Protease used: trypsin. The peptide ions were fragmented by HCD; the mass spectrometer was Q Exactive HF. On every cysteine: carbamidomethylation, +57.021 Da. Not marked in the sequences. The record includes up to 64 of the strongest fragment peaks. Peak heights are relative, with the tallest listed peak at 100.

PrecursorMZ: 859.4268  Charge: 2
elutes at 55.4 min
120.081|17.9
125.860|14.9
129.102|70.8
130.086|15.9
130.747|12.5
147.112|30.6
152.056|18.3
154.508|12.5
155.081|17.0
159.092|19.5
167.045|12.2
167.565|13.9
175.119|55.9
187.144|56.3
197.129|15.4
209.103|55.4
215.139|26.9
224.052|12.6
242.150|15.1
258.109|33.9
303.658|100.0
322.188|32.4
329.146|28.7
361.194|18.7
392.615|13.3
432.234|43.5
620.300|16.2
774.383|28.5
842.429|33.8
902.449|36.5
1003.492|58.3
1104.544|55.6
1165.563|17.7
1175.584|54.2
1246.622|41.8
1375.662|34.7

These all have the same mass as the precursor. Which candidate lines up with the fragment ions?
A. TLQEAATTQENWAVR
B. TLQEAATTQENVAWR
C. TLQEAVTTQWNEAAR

B. Matched b and y ions by option: 9 for A, 11 for B and 5 for C.

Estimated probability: 99%
What each peak is: y8 = 1003.492, a2 = 187.144, y1 = 175.119, y9 = 1104.544, y10 = 1175.584, y3 = 432.234, y11 = 1246.622, y7 = 902.449, y12 = 1375.662, int. QE = 258.109, int. QEA = 329.146, y6 = 774.383, b2 = 215.139, imm. W = 159.092, y2 = 361.194, b2-H2O = 197.129, int. LQ = 242.150